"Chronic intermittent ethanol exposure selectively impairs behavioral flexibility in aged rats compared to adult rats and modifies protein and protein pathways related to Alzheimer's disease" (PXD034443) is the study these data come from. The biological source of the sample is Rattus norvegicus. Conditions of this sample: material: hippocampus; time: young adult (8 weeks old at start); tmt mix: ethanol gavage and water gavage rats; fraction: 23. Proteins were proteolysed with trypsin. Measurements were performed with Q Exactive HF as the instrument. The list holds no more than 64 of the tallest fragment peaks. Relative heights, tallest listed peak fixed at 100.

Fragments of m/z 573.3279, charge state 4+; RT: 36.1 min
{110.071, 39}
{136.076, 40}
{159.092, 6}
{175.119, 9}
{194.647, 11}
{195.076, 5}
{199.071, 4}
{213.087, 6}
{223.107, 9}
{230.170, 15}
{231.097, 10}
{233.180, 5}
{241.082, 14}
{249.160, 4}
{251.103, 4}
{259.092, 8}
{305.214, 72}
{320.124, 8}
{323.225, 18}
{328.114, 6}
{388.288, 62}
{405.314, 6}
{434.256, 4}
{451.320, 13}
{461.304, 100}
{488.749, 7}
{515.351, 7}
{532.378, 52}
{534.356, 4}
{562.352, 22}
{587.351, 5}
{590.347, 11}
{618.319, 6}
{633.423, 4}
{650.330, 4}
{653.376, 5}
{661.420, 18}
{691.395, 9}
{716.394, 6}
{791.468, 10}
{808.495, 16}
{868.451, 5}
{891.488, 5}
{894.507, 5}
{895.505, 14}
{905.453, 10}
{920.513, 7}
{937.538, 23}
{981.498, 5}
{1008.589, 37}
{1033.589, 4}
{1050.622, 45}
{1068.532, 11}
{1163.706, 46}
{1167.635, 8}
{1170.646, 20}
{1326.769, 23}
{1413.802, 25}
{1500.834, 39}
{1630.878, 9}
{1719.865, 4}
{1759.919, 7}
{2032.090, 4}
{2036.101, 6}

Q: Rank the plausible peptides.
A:
1) VK[TMTpro]EESSYLLESNRK[TMTpro] - 99%

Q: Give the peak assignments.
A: 136.076 [imm. Y] | 305.214 [tag ion] | 451.320 [y1] | 515.351 [b2-17] | 532.378 [b2] | 633.423 [a3] | 661.420 [b3] | 691.395 [int(K[TMTpro]EE)] | 791.468 [y4-17] | 808.495 [y4] | 920.513 [y5-17] | 937.538 [y5] | 1033.589 [y6-17] | 1050.622 [y6] | 1163.706 [y7] | 1326.769 [y8] | 1413.802 [y9] | 1500.834 [y10]